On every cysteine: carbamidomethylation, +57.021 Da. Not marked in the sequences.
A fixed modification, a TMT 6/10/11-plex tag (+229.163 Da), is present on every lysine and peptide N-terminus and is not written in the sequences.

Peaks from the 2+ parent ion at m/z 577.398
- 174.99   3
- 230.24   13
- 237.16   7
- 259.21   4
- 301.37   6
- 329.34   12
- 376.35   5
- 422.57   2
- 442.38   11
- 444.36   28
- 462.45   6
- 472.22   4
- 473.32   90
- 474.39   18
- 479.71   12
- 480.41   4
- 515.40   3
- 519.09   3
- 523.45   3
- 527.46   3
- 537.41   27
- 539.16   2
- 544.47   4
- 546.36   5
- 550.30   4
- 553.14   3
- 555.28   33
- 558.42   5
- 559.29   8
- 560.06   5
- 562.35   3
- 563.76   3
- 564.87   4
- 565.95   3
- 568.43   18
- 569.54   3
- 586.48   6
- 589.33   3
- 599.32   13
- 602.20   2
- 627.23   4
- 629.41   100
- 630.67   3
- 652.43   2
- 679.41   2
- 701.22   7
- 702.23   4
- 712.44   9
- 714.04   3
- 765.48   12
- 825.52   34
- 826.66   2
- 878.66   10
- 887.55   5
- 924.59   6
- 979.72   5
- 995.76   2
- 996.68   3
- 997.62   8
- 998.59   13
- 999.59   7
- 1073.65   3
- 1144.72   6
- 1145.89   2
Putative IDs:
1. VLLPLLTR	0.99
Modified residues: only the fixed ones; Theoretical neutral mass: 1152.7797 Da; Backbone bonds with an ion: 7 of 7; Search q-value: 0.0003; From protein: ARM repeat N-terminal plant domain-containing protein (PAPYR_142, A0ABQ8UVK8); Precursor neutral mass: 1152.781 Da; Order not shown by the fragments: none
Fragment matches:
174.99 y1
259.21 y2-NH3
329.34 b1
442.38 b2
527.46 a3
537.41 b3-H2O
555.28 b3
568.43 precursor-H2O 2+
599.32 y5
652.43 b4
712.44 y6
765.48 b5
825.52 y7
826.66 y7 iso1
878.66 b6
979.72 b7

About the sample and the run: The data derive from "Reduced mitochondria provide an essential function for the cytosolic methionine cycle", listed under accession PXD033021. Sample from Paratrimastix pyriformis. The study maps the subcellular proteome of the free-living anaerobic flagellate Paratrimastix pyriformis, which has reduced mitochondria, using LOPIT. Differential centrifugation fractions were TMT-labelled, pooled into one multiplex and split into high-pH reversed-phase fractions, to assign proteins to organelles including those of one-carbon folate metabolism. Experimental condition: material: cells; tmt channels: differential centrifugation subcellular fractions (LOPIT). Proteins were cut into peptides with trypsin. The mass spectrometer used was Orbitrap Fusion, with CID as the fragmentation method. The fragment scans are low resolution (about ±0.5 m/z).